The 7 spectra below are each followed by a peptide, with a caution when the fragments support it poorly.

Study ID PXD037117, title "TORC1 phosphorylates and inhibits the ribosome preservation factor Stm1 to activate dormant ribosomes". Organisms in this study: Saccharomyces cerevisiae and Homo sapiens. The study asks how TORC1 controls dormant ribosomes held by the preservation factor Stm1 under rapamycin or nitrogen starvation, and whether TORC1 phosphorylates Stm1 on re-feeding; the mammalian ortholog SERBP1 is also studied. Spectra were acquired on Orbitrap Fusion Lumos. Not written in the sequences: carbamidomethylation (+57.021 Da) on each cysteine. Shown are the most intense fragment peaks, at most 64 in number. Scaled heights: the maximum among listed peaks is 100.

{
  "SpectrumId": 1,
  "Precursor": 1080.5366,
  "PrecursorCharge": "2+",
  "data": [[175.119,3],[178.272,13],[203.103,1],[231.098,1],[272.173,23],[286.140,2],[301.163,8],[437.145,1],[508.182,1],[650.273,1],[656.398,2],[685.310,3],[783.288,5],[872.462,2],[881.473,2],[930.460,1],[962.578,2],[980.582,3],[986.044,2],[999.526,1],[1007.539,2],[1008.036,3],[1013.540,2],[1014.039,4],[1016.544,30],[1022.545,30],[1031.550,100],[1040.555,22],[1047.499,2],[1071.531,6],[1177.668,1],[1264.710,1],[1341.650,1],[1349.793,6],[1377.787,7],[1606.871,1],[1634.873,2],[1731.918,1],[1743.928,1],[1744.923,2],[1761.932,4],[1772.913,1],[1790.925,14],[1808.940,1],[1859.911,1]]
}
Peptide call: GSRPPLILQSQSLPCSS(ph)PR [0.90]; or GSRPPLILQSQSLPCS(ph)SPR [0.05]
Positional isomers that this scan does not fully resolve.
Modified residues: phosphorylation on S17; Formula: C88H151N28O31PS; Share of listed intensity explained: 59%
Explained peaks (best match): 1031.550 (precursor-H3PO4²⁺), 272.173 (y2), 1790.925 (b17-H3PO4), 301.163 (b3), 1377.787 (b13), 1349.793 (a13), 1071.531 (precursor-H2O²⁺), 783.288 (y6), 1761.932 (y16-H3PO4), 175.119 (y1), 685.310 (y6-H3PO4), 881.473 (y16-H3PO4²⁺), 1634.873 (b15), 962.578 (b9), 1859.911 (y16), 1606.871 (a15), 1264.710 (b12), 1177.668 (b11), 930.460 (y16²⁺), 1341.650 (y12-H3PO4)

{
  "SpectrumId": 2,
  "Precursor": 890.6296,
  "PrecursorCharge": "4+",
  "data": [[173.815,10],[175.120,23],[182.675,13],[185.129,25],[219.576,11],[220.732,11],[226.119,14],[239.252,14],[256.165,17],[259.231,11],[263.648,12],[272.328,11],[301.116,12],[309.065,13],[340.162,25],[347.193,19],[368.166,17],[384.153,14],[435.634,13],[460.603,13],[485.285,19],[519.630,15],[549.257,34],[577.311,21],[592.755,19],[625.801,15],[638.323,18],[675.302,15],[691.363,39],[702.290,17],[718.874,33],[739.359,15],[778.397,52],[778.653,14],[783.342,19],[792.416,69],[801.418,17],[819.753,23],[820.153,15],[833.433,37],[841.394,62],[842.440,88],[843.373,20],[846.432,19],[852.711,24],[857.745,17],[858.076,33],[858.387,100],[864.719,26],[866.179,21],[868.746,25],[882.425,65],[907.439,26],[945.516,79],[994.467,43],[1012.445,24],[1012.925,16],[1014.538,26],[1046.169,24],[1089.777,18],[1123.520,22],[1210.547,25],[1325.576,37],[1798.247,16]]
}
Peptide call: no reliable match

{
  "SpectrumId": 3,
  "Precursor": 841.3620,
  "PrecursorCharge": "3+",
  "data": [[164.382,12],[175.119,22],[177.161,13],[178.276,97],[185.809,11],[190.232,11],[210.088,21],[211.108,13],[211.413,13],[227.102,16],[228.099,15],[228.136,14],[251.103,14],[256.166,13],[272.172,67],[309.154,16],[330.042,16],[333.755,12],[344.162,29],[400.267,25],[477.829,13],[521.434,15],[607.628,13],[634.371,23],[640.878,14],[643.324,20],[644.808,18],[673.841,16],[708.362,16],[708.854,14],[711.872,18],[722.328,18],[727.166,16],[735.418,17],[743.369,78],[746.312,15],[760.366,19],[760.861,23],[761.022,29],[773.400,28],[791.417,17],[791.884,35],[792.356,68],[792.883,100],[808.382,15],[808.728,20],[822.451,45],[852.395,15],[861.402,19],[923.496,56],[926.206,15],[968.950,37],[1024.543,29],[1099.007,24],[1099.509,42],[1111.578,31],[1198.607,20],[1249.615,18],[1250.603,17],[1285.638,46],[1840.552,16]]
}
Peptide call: GST(ph)PYSQDSAYSSSTTSTSFKPR [0.70]; or GS(ph)TPYSQDSAYSSSTTSTSFKPR [0.30]
Positional isomers that this scan does not fully resolve.
Explained peaks (best match): 272.172 (y2), 923.496 (y8), 1285.638 (y12), 822.451 (y7), 1099.509 (y20²⁺ iso1), 968.950 (y18²⁺), 1111.578 (y10), 1024.543 (y9), 400.267 (y3), 1099.007 (y20²⁺), 634.371 (y5), 175.119 (y1), 643.324 (y12²⁺), 1198.607 (y11), 861.402 (y16²⁺), 735.418 (y6), 852.395 (y16-H2O²⁺), 228.099 (b3-H3PO4)

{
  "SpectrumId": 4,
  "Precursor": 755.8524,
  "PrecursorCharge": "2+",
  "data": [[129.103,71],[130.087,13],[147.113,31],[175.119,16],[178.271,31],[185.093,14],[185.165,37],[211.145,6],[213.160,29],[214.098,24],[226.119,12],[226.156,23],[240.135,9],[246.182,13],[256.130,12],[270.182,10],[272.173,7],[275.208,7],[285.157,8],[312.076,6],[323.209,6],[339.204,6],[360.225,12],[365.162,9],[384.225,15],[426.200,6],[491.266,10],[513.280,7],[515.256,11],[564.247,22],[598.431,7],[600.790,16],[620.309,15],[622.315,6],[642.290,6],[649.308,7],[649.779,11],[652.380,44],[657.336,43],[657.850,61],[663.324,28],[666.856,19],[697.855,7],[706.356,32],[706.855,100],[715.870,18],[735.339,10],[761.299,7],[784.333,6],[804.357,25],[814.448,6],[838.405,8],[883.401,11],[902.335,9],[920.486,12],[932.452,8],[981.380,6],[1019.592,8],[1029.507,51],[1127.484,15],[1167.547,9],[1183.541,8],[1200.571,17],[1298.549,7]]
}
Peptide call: VLGNPKS(ph)DEMNVK [0.99]
Modified residues: phosphorylation on S7; Formula: C60H104N17O24PS; Share of listed intensity explained: 48%
Explained peaks: 129.103 (y1-H2O), 1029.507 (y9-H3PO4), 657.336 (y12-H3PO4²⁺), 185.165 (a2), 147.113 (y1), 213.160 (b2), 804.357 (y7-H3PO4), 226.156 (PK internal), 564.247 (y9²⁺), 1200.571 (y11-H3PO4), 600.790 (y11-H3PO4²⁺), 620.309 (y5), 1127.484 (y9), 384.225 (b4), 130.087 (y1-NH3), 246.182 (y2), 360.225 (y3), 649.779 (y11²⁺), 515.256 (y9-H3PO4²⁺), 735.339 (y6), 491.266 (y4), 270.182 (b3), 1167.547 (b11-H3PO4), 902.335 (y7), 932.452 (y8-H3PO4), 285.157 (LGN internal), 1298.549 (y11)

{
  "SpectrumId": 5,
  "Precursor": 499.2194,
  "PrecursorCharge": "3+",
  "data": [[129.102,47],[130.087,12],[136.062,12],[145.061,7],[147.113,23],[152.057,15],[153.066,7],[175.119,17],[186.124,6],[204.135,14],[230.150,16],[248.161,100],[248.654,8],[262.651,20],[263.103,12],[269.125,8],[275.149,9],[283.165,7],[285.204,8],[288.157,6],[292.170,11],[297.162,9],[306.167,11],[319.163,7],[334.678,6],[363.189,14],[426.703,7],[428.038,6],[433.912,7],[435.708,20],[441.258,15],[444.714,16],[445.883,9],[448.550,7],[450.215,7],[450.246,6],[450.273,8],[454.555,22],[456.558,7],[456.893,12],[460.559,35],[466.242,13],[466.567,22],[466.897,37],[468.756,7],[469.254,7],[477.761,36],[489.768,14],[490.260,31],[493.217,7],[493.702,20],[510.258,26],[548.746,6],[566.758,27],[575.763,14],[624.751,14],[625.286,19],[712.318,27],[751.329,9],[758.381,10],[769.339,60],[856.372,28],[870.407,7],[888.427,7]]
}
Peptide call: RKS(ph)STSGSDFDTK [0.50]; or RKSS(ph)TSGSDFDTK [0.40]; or RKSST(ph)SGSDFDTK [0.05]
Positional isomers that this scan does not fully resolve.
Explained peaks (best match): 248.161 (y2), 769.339 (y7), 129.102 (y1-H2O), 466.897 (precursor-H3PO4³⁺ iso1), 856.372 (y8), 712.318 (y6), 510.258 (y4), 147.113 (y1), 466.567 (precursor-H3PO4³⁺), 493.702 (b9²⁺), 625.286 (y5), 230.150 (y2-H2O), 444.714 (b9-H3PO4²⁺), 441.258 (b4-H3PO4), 575.763 (b11-H3PO4²⁺), 624.751 (b11²⁺), 363.189 (y3), 130.087 (y1-NH3), 263.103 (DF internal), 751.329 (y7-H2O), 285.204 (b2), 493.217 (precursor-H2O³⁺), 145.061 (SG internal), 888.427 (b9-H3PO4)

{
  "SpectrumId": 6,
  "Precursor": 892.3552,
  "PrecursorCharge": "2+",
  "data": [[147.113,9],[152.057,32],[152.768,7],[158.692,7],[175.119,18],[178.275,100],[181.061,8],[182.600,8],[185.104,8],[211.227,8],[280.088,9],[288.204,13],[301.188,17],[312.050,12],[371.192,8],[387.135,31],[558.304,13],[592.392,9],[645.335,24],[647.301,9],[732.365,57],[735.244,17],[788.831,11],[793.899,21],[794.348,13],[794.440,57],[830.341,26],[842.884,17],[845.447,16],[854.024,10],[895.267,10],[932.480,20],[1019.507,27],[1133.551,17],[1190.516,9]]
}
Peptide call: no confident match

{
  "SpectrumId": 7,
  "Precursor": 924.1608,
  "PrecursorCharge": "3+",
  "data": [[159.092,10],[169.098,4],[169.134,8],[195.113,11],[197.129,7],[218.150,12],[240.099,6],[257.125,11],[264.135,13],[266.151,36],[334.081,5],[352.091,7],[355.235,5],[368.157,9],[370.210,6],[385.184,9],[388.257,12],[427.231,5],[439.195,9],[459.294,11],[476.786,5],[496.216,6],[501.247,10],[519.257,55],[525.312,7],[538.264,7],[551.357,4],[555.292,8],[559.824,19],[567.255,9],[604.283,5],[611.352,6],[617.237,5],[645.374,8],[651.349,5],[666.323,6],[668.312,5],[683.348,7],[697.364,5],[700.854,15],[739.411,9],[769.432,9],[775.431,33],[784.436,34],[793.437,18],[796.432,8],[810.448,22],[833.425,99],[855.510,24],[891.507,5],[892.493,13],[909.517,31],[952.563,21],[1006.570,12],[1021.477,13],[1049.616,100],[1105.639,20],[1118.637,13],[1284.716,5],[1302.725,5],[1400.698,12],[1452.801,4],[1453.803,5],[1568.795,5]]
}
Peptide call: LLQQQQAVPVPPAPSS(ph)PPPLWAGLAK [0.98]
Modified residues: phosphorylation on S16; Formula: C126H201N32O36P; Share of listed intensity explained: 71%
Explained peaks: 1049.616 (y10), 833.425 (y16²⁺), 266.151 (PPA internal), 784.436 (y16-H3PO4²⁺), 909.517 (b8), 855.510 (y8), 810.448 (b7), 952.563 (y9), 1105.639 (b10), 559.824 (y11-H3PO4²⁺), 700.854 (y13²⁺), 1118.637 (y11-H3PO4), 892.493 (b8-NH3), 1006.570 (b9), 1400.698 (y13), 388.257 (y4), 218.150 (y2), 257.125 (QQ internal), 459.294 (y5), 195.113 (PP internal), 159.092 (imm W), 385.184 (QQQ internal), 739.411 (b6), 169.134 (VP-CO internal), 645.374 (y6), 197.129 (VP internal), 352.091 (PSS(ph) internal), 525.312 (y10²⁺), 611.352 (b5), 370.210 (LQQ internal), 476.786 (y9²⁺), 891.507 (precursor-H3PO4³⁺), 1568.795 (y15), 1302.725 (y13-H3PO4), 355.235 (b3), 617.237 (PPAPSS(ph) internal), 334.081 (PSS(ph)-H2O internal), 427.231 (QQAV internal), 169.098 (PA internal)